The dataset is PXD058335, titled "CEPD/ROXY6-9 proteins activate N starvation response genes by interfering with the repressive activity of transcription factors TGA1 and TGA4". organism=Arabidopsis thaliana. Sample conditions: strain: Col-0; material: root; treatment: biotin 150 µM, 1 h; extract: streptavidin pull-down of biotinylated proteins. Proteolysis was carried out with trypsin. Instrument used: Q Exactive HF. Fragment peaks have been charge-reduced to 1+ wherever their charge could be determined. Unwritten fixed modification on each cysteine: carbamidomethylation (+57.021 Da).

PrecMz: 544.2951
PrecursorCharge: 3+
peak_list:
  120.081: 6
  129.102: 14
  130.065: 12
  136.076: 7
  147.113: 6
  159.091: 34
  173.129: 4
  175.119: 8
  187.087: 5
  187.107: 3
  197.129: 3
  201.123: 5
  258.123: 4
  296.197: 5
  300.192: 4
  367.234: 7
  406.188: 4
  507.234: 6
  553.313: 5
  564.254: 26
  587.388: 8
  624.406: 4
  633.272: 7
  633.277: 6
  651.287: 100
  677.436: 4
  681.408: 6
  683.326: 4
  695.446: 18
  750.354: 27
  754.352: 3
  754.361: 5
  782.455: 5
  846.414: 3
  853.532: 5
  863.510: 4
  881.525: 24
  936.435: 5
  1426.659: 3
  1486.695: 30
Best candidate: VTKPVVAWVSGTCAR (confident, 99%)
Modifications: only the fixed ones
Calculated monoisotopic mass: 1629.8661 Da
Precursor error: -1.6 ppm
Share of listed intensity explained: 71%
Backbone bonds with an ion: 9 of 14
Fragment assignments:
175.119: y1 +R
406.188: y3 +CA
507.234: y4 +T
564.254: y5 +G
651.287: y6 +S
750.354: y7 +V
936.435: y8 +W
201.123: b2 +VT
624.406: b6
695.446: b7 +A
881.525: b8 +W
633.277: y6-H2O
677.436: b7-H2O
863.510: b8-H2O
173.129: a2
853.532: a8
187.107: int. VS
197.129: int. PV
258.123: int. AW
296.197: int. PVV
367.234: int. PVVA
553.313: int. PVVAW
159.091: immonium W